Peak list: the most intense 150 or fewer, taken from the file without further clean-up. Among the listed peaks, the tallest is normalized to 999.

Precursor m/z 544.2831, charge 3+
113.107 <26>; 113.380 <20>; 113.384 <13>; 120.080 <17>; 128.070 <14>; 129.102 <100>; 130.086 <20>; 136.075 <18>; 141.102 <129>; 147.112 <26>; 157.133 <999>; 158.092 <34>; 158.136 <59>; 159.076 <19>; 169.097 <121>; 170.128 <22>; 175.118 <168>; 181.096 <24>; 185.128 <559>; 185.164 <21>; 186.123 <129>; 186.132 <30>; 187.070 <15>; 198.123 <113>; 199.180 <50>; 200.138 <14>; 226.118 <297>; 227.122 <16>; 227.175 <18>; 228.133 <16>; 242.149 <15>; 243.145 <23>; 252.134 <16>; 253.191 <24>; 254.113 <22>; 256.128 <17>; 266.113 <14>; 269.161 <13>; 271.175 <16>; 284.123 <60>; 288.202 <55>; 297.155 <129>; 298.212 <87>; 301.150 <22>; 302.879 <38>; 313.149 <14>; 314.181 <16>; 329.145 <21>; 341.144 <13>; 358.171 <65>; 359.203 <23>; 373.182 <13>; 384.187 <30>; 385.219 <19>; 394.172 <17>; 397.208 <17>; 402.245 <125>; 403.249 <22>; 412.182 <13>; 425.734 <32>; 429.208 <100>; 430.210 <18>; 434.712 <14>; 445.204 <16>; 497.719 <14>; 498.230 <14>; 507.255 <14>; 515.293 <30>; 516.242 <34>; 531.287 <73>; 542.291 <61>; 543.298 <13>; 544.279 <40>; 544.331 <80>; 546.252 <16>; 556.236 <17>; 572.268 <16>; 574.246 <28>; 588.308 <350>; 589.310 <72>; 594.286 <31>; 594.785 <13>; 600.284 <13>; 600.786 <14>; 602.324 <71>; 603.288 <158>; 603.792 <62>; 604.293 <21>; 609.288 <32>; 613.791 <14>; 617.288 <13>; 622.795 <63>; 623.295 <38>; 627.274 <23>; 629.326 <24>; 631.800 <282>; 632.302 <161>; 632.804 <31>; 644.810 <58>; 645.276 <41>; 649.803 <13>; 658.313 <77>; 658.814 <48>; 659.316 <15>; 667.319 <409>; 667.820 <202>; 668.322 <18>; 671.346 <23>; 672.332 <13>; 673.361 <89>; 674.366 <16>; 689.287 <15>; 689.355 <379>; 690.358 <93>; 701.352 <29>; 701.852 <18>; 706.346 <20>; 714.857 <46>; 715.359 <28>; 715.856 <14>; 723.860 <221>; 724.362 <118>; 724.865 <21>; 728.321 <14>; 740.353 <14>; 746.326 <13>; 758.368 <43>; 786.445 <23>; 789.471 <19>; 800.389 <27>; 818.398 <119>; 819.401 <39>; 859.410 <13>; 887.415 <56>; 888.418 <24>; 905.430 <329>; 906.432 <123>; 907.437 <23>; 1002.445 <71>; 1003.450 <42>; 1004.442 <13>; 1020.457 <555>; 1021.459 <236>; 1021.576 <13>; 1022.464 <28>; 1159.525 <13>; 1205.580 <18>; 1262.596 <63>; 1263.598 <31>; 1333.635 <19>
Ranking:
1. ALLAGK[Carbamidomethyl]DSETGENIR (90%)
PTMs: carbamidomethylation on K6 | Molecular formula: C67H115N21O26 | Theoretical neutral mass: 1629.8322 Da | Precursor error: -2.9 ppm | Explained intensity: 74% | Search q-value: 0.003 | From protein: Stress-70 protein, mitochondrial (Hspa9, P38647) | Species: Mus musculus | Measured neutral mass: 1629.827 Da
Peaks accounted for:
157.133 → a(2)
158.092 → y(1)-NH3
158.136 → a(2) isotope
159.076 → internal TG
175.118 → y(1)
185.128 → b(2)
186.132 → b(2) isotope
187.070 → internal GE
199.180 → internal LL-CO
200.138 → internal NI-CO
227.175 → internal LL
228.133 → internal NI
242.149 → internal LAG
243.145 → internal GK[Carbamidomethyl]
271.175 → y(2)-NH3
288.202 → y(2)
298.212 → b(3)
301.150 → internal K[Carbamidomethyl]D
314.181 → internal AGK[Carbamidomethyl]
358.171 → internal GK[Carbamidomethyl]D
385.219 → y(3)-NH3
402.245 → y(3)
403.249 → y(3) isotope
429.208 → internal AGK[Carbamidomethyl]D
430.210 → internal AGK[Carbamidomethyl]D isotope
445.204 → internal GK[Carbamidomethyl]DS
531.287 → y(4)
544.279 → p+++
588.308 → y(5)
589.310 → y(5) isotope
594.286 → y(10)-H2O++
594.785 → y(10)-H2O++ isotope
603.288 → y(10)++
603.792 → y(10)++ isotope
604.293 → y(10)++ 2nd isotope
622.795 → y(11)-H2O++
623.295 → y(11)-H2O++ isotope
631.800 → y(11)++
632.302 → y(11)++ isotope
632.804 → y(11)++ 2nd isotope
658.313 → y(12)-H2O++
658.814 → y(12)-H2O++ isotope
659.316 → y(12)-H2O++ 2nd isotope
667.319 → y(12)++
667.820 → y(12)++ isotope
668.322 → y(12)++ 2nd isotope
671.346 → y(6)-H2O
689.355 → y(6)
690.358 → y(6) isotope
714.857 → y(13)-H2O++
715.359 → y(13)-H2O++ isotope
715.856 → y(13)-H2O++ 2nd isotope
723.860 → y(13)++
724.362 → y(13)++ isotope
724.865 → y(13)++ 2nd isotope
800.389 → y(7)-H2O
818.398 → y(7)
819.401 → y(7) isotope
887.415 → y(8)-H2O
888.418 → y(8)-H2O isotope
905.430 → y(8)
906.432 → y(8) isotope
907.437 → y(8) 2nd isotope
1002.445 → y(9)-H2O
1003.450 → y(9)-H2O isotope
1020.457 → y(9)
1021.459 → y(9) isotope
1022.464 → y(9) 2nd isotope
1205.580 → y(10)
1262.596 → y(11)
1263.598 → y(11) isotope
1333.635 → y(12)

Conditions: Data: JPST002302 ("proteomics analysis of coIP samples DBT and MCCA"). Sample source (organism): Mus musculus. Recorded for this sample: treatment: anti-DBT antibody pull-down. Proteolysis: trypsin. MS instrument: Q Exactive | fragmentation: HCD.